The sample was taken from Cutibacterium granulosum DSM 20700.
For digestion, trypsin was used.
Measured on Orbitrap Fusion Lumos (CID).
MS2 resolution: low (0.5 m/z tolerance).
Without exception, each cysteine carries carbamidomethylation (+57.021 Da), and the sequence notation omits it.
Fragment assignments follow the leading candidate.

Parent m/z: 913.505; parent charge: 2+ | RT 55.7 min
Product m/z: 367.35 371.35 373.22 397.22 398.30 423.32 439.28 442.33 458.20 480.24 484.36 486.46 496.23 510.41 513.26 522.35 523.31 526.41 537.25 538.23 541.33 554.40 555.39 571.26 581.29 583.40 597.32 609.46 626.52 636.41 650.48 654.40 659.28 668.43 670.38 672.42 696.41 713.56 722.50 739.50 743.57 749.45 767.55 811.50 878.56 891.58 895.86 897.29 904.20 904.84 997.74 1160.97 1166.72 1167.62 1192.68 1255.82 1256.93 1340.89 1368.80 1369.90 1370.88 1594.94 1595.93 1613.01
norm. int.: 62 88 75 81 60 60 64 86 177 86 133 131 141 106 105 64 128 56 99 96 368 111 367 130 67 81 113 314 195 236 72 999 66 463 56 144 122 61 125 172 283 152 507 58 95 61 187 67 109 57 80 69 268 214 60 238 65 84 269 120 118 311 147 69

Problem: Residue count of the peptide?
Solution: A total of 17 residues.

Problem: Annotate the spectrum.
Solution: 439.28 -> b4-17, 458.20 -> y4, 496.23 -> b5-17, 513.26 -> b5, 522.35 -> b10^2, 526.41 -> y10-18^2, 554.40 -> y5-17, 571.26 -> y5, 670.38 -> y6, 739.50 -> b7-18, 1166.72 -> y11, 1167.62 -> y11+i, 1255.82 -> b12, 1256.93 -> b12+i, 1368.80 -> b13, 1369.90 -> b13+i, 1594.94 -> b15, 1595.93 -> b15+i, 1613.01 -> y15

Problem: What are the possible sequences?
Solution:
* GRELGFPTANLVLPEGR	99%

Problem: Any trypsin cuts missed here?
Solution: No cut occurred after R2, so the count is 1.

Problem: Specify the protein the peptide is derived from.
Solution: Riboflavin biosynthesis protein (L860_14105, A0A9X5LSW9), residues 218 to 234 (shared; other genes: 2).

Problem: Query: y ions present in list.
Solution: y4, y5, y6, y11 and y15.